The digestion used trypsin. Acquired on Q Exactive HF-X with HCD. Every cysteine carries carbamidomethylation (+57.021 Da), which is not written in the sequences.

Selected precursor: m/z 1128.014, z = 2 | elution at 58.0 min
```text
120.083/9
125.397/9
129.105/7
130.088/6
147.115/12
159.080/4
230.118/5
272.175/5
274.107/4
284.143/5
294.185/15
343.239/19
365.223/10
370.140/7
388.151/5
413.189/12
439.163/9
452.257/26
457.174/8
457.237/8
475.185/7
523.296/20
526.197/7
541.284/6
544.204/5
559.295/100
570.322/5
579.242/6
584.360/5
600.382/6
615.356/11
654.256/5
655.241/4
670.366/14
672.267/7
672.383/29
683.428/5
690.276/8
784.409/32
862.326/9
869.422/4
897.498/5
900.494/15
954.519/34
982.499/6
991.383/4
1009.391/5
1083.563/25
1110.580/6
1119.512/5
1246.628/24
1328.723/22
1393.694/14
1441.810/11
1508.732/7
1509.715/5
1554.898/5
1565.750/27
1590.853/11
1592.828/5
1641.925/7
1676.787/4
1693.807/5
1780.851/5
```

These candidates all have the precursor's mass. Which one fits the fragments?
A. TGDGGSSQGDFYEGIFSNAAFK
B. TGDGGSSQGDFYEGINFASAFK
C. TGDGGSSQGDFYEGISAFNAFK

Candidate B, TGDGGSSQGDFYEGINFASAFK.

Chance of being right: 0.99
Annotated peaks:
- imm. F, 120.08
- y1-H2O, 129.11
- y1-NH3, 130.09
- y1, 147.12
- b2, 159.08
- int(ASA), 230.12
- b3, 274.11
- y2, 294.19
- y3, 365.22
- b5-H2O, 370.14
- b5, 388.15
- y4, 452.26
- b6-H2O, 457.17
- b6, 475.19
- y5, 523.30
- b7-H2O, 544.20
- y6, 670.37
- b8-H2O, 672.27
- b8, 690.28
- y7, 784.41
- b10, 862.33
- y8, 897.50
- y9, 954.52
- b11-H2O, 991.38
- y10, 1083.56
- y11, 1246.63
- y12, 1393.69
- y13, 1508.73
- y14, 1565.75
- y15-NH3, 1676.79
- y15, 1693.81
- y16, 1780.85